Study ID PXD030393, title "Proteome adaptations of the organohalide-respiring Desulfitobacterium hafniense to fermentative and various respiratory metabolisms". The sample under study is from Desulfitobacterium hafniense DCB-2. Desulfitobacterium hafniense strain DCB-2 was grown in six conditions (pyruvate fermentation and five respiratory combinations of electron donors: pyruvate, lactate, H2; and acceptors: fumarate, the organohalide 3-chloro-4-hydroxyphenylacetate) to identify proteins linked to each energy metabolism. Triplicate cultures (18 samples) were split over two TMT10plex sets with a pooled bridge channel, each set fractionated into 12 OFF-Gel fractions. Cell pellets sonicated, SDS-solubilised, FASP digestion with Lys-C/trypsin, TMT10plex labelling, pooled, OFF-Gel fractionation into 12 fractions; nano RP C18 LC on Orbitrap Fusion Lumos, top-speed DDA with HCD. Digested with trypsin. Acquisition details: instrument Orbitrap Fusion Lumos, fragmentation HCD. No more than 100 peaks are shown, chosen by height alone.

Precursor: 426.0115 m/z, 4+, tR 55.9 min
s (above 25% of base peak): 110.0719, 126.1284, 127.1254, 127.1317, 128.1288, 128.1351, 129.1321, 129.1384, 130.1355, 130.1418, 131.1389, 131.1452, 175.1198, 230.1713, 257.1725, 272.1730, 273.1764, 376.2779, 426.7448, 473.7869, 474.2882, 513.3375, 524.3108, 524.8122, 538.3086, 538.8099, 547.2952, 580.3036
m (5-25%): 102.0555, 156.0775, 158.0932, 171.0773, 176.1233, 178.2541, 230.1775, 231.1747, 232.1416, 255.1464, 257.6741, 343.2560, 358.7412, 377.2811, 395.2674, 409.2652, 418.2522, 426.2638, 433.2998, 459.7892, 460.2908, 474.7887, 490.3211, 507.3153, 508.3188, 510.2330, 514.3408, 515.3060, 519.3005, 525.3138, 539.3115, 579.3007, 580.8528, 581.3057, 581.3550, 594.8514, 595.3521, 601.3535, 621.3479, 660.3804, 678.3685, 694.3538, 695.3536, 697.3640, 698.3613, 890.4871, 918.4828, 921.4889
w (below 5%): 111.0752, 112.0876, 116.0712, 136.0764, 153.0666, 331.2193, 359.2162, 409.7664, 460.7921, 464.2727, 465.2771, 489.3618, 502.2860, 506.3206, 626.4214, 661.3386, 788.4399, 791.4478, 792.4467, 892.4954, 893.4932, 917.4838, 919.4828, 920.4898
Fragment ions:
376.28  y1 +K[+229.1629]
513.34  y2 +H
257.17  y2++
626.42  y3 +L
359.22  b1 +[+229.1629]-E
358.74  b2++ +K[+229.1629]
409.27  b3++ +T
473.79  b4++ +E
538.31  b5++ +E
594.85  b6++ +L
331.22  a1
102.06  immonium E
110.07  immonium H
230.17  tag ion
126.13  reporter ion
127.13  reporter ion
127.13  reporter ion
128.13  reporter ion
128.14  reporter ion
129.13  reporter ion
129.14  reporter ion
130.14  reporter ion
130.14  reporter ion
131.14  reporter ion
131.15  reporter ion
111.08  immonium H M+1
231.17  tag ion M+1
257.67  y2++ M+1
377.28  y1 M+1
409.77  b3++ M+1
474.29  b4++ M+1
474.79  b4++ M+2
514.34  y2 M+1
538.81  b5++ M+1
539.31  b5++ M+2
595.35  b6++ M+1
Ranked matches:
1. [+229.1629]-EK[+229.1629]TEELHK[+229.1629], 99%
Modified residues: a TMT 6/10/11-plex tag on the N-terminus, a TMT 6/10/11-plex tag on K2 and a TMT 6/10/11-plex tag on K8 | Monoisotopic mass: 1700.0077 Da | From protein: Polyprenyl synthetase (Dhaf_3184, B8G1F2) | Position in protein: 250-257 | Stretches of unproven order: none